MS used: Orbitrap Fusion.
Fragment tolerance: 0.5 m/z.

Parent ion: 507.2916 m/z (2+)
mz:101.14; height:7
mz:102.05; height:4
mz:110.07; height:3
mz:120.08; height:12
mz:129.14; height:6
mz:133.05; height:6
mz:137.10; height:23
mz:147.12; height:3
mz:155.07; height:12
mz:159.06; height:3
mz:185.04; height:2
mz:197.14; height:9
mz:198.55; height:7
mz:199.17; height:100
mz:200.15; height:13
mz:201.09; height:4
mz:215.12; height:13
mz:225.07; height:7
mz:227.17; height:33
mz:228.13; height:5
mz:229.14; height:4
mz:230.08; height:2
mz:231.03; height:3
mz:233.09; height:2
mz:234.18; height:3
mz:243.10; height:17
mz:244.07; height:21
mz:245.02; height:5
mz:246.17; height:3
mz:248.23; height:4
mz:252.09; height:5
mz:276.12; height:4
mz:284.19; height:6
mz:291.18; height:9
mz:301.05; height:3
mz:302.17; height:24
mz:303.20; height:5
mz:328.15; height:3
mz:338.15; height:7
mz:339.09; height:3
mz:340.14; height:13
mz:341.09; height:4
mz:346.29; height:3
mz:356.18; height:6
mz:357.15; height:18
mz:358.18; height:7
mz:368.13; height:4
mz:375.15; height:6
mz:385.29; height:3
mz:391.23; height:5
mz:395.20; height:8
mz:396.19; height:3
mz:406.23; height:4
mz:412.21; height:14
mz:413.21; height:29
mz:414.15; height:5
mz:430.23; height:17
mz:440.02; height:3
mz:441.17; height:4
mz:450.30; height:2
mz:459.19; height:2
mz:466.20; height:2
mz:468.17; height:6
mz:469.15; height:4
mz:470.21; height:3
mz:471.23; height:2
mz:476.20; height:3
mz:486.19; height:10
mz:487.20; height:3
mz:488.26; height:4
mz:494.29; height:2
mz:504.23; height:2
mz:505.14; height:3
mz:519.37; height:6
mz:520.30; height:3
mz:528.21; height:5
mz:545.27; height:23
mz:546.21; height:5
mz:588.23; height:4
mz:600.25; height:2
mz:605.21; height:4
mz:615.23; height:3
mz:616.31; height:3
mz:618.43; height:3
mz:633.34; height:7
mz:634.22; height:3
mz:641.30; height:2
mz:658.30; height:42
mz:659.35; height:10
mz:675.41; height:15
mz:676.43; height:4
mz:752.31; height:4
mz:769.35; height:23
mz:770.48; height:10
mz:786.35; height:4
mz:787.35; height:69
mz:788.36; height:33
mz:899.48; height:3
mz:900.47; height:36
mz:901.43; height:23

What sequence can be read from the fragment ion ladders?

Precursor (2+) at m/z 507.2916: neutral mass 1012.569 Da.

The y ions, taken from the C-terminus, build up from water plus a proton (19.018):
y? 155.07: +136.05 = a gap (residues unknown)
y? 302.17: +147.10 = F
y? 430.23: +128.06 = K/Q
y? 545.27: +115.04 = D
y? 658.30: +113.03 = L/I
y? 787.35: +129.05 = E
y? 900.47: +113.12 = L/I
Gap from the last y ion to MH+: 113.11 = L/I

b ions read from the N-terminal end; the starting point is a proton (1.007):
b2 227.17: +226.16 = perhaps E + P, or L/I + L/I (order unknown)
b3 356.18: +129.01 = E

These steps get as far as LLELD(K/Q)F[gap 136.05], leaving the gaps open. I and L are not distinguished.

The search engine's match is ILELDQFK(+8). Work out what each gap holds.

The gap of 136.05 is K(+8), calculated 136.109.
The whole peptide comes to 1012.568 Da, against 1012.569 measured.

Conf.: 0.99
Peak annotations: 120.08 imm. F, 137.10 y1-H2O, 155.07 y1, 199.17 a2, 227.17 b2, 284.19 y2-H2O, 302.17 y2, 328.15 a3, 338.15 b3-H2O, 356.18 b3, 412.21 y3-H2O, 413.21 y3-NH3, 414.15 y3-NH3 13C, 430.23 y3, 528.21 y4-NH3, 545.27 y4, 546.21 y4 13C, 641.30 y5-NH3, 658.30 y5, 659.35 y5 13C, 769.35 y6-H2O, 770.48 y6-H2O 13C, 787.35 y6, 788.36 y6 13C, 900.47 y7, 901.43 y7 13C